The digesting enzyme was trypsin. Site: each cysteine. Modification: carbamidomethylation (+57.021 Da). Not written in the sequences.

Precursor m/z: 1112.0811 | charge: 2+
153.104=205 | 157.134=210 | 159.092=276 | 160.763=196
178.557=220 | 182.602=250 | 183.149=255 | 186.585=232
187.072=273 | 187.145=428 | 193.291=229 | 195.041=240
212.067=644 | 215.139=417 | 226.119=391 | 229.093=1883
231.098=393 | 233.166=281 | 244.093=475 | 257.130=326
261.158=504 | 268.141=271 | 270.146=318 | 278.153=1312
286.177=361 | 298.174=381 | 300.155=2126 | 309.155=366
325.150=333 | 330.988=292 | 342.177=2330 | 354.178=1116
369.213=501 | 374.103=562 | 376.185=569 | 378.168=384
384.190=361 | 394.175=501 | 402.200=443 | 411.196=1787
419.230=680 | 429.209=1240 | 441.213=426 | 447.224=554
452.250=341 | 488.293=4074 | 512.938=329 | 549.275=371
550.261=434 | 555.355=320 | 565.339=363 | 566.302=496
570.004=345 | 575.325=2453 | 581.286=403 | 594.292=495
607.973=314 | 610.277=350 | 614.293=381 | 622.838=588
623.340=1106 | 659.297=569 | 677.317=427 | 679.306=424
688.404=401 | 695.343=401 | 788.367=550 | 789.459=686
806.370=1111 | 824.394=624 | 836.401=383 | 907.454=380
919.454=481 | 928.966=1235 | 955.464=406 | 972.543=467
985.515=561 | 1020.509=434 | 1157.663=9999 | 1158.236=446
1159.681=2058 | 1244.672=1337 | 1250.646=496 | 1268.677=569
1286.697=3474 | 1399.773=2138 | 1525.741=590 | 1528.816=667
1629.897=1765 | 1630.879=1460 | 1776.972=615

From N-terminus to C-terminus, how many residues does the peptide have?
It has 20 residues.

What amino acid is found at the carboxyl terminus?
Residue: lysine (K).

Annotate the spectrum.
y2 +MK: 278.153
y4 +PI: 488.293
y5 +S: 575.325
y6 +L: 688.404
y7 +T: 789.459
y11: 1157.663
y12 +E: 1286.697
y13 +L: 1399.773
y14 +E: 1528.816
y15 +T: 1629.897
y16 +F: 1776.972
b2 +AD: 187.072
b3 +L: 300.155
b4 +F: 447.224
b5 +F: 594.292
b6 +T: 695.343
b7 +E: 824.394
y12-H2O: 1268.677
b4-H2O: 429.209
b6-H2O: 677.317
b7-H2O: 806.370
b8-H2O: 919.454
a4: 419.230
a5: 566.302
int. LT-CO: 187.145
int. LT: 215.139
int. TE: 231.098
int. LF-CO: 233.166
int. LF: 261.158
int. LSP: 298.174
int. PTGL: 369.213
int. DLF: 376.185
int. FTE: 378.168

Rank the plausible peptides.
ADLFFTELEPTGLTLSPIMK
Probability: 0.99
Close rivals: none found